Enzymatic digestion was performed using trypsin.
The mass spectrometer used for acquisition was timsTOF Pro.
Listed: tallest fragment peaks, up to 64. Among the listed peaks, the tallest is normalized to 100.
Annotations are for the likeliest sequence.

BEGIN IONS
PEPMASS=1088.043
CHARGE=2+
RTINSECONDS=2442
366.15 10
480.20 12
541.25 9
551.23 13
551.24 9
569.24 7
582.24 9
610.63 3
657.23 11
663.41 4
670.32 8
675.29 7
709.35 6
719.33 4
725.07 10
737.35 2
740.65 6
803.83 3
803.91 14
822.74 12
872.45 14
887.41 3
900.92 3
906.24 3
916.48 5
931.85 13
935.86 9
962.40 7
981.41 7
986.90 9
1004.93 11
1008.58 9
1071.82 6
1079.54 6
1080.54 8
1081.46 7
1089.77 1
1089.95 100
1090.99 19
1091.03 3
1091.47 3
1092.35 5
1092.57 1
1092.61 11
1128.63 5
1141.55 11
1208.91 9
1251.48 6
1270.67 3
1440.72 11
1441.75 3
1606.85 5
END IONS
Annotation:
y8+ 872.45
y12+ 1270.67
y16+ 1606.85
b8+ 737.35
b5-H2O+ 480.20
b6-H2O+ 551.24
b8-H2O+ 719.33
a8+ 709.35
prec-NH3++ 1079.54
Sequence: EPSSPAPAPAPSTLGLQDGNLR (toss-up, 60%)
Observed mass: 2174.071 Da